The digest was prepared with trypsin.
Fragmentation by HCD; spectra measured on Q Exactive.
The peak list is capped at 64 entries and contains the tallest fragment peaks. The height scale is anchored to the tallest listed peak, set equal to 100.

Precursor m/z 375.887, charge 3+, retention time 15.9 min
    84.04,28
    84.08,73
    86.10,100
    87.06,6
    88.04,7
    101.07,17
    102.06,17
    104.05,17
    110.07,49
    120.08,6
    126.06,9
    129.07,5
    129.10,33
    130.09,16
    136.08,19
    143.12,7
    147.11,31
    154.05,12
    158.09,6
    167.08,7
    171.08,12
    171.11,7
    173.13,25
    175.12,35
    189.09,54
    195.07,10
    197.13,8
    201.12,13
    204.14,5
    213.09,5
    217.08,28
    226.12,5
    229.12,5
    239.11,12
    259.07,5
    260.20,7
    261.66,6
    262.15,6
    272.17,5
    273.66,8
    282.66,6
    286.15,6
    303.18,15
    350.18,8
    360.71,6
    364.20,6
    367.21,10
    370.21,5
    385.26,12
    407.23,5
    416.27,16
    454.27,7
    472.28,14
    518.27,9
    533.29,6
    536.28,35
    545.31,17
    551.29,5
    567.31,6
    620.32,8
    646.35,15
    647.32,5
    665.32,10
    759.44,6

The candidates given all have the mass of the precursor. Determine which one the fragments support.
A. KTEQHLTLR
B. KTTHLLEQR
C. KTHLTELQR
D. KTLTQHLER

C. Matches (b and y ions) = 1 for A, 3 for B, 7 for C and 1 for D.

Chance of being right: 0.99
Assigned peaks:
175.12: y1+
303.18: y2+
416.27: y3+
545.31: y4+
646.35: y5+
759.44: y6+
367.21: b3+
158.09: y1-NH3+
286.15: y2-NH3+
350.18: b3-NH3+
282.66: b5-NH3++
370.21: precursor-NH3+++
84.04: E-H2O immonium
84.08: K-NH3 immonium
86.10: L/I immonium
101.07: Q immonium
102.06: E immonium
110.07: H immonium